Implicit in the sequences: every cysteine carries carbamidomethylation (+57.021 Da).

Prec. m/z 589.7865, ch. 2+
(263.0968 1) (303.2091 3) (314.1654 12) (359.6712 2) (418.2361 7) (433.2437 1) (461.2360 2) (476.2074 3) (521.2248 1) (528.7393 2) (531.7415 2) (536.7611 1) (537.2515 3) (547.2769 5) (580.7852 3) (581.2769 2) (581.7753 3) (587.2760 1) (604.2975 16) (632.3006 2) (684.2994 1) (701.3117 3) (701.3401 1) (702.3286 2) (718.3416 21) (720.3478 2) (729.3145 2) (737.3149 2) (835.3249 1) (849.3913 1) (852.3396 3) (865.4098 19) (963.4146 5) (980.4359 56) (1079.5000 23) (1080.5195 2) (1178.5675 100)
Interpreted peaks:
303.2091 y2
314.1654 b3
359.6712 y6^2
418.2361 y3
461.2360 b4
476.2074 int(VDFN)
531.7415 y9-NH3^2
547.2769 y4
580.7852 precursor-H2O^2
581.2769 precursor-NH3^2
587.2760 y5-NH3
604.2975 y5
632.3006 b6
701.3117 y6-NH3
718.3416 y6
865.4098 y7
963.4146 y8-NH3
980.4359 y8
1079.5000 y9
1178.5675 precursor
Candidate: VVDFNGEDRK
Assignment confidence: almost certain, 99%
Chemical formula: C50H79N15O18
Mass error: -12.1 ppm
Share of listed intensity explained: 91%
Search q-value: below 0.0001
Neutral mass: 1177.558 Da
Order taken from the database: R9-K10

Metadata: Enzyme: trypsin.